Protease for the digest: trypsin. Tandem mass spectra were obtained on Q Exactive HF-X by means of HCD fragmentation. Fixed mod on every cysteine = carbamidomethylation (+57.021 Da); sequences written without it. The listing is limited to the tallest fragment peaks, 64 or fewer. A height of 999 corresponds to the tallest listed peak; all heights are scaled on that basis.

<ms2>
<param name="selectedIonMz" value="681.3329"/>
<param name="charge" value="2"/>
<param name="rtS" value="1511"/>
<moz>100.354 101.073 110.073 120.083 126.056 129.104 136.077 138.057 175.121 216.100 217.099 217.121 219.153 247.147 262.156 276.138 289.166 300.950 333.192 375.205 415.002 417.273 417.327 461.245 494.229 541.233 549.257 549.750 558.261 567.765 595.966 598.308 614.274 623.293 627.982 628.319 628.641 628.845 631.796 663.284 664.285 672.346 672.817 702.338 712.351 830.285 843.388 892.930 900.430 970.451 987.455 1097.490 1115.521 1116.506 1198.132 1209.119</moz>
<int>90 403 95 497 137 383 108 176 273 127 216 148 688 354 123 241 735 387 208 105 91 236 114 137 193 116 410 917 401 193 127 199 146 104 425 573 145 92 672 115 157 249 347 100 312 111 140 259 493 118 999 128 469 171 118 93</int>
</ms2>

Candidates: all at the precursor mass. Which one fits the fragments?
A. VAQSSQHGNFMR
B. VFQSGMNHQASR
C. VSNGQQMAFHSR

VFQSGMNHQASR, candidate B. Matched b and y fragment ions: 2 for A, 14 for B and 3 for C.

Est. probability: 0.99
Annotation: 175.121 y1 | 262.156 y2 | 333.192 y3 | 461.245 y4 | 598.308 y5 | 712.351 y6 | 843.388 y7 | 900.430 y8 | 987.455 y9 | 494.229 y9²⁺ | 1115.521 y10 | 558.261 y10²⁺ | 631.796 y11²⁺ | 247.147 b2 | 375.205 b3 | 1097.490 y10-H2O | 549.257 y10-H2O²⁺ | 549.750 y10-NH3²⁺ | 623.293 y11-NH3²⁺ | 219.153 a2 | 672.817 precursor-NH3²⁺ | 216.100 int. QS | 276.138 int. FQ | 101.073 imm(Q) | 110.073 imm(H) | 120.083 imm(F)